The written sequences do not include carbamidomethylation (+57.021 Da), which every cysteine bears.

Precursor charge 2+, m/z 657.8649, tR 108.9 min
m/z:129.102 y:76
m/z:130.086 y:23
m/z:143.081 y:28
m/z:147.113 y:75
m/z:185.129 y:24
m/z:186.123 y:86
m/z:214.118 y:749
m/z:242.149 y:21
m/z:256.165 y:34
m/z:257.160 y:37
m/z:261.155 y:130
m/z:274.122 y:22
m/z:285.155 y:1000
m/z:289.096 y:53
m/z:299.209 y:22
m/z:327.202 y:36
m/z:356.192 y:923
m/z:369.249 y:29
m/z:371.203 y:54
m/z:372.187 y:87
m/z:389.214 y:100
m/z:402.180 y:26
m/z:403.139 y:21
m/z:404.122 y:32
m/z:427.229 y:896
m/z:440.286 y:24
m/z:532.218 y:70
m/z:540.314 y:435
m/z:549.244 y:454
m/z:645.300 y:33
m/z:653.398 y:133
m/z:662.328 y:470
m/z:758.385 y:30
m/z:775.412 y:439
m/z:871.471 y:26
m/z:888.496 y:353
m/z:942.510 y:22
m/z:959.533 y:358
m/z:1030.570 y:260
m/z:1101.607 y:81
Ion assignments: 129.102 [y(1)-H2O], 130.086 [y(1)-NH3], 143.081 [internal AA], 147.113 [y(1)], 185.129 [internal LA], 186.123 [a(2)], 214.118 [b(2)], 256.165 [internal LAA], 257.160 [a(3)], 261.155 [y(2)], 274.122 [internal LC], 285.155 [b(3)], 289.096 [internal CQ], 327.202 [internal LAAA], 356.192 [b(4)], 369.249 [internal AALL], 371.203 [y(3)-H2O], 372.187 [y(3)-NH3], 389.214 [y(3)], 402.180 [internal LCQ], 403.139 [internal CQN], 427.229 [b(5)], 532.218 [y(4)-NH3], 540.314 [b(6)], 549.244 [y(4)], 645.300 [y(5)-NH3], 653.398 [b(7)], 662.328 [y(5)], 758.385 [y(6)-NH3], 775.412 [y(6)], 871.471 [y(7)-NH3], 888.496 [y(7)], 942.510 [y(8)-NH3], 959.533 [y(8)], 1030.570 [y(9)], 1101.607 [y(10)]
Likeliest peptide: [Carbamyl]-GLAAALLLCQNK
How sure: 99%
Not ruled out: none
Modifications: carbamylation on the N-terminus
Calculated mass: 1313.7126 Da
Error: +2.0 ppm
Protein match: U4/U6.U5 tri-snRNP-associated protein 1 (SART1, O43290)
Location: 637-648
Species: Homo sapiens
Neutral mass: 1313.715 Da

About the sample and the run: Sample organism: Homo sapiens. Recorded for this sample: strain: U2OS; treatment: hydroxyurea; time: 24 h; extract: His10-SUMO-2 conjugate purification (denaturing). Cleaved with trypsin. Which fragmentation method? HCD.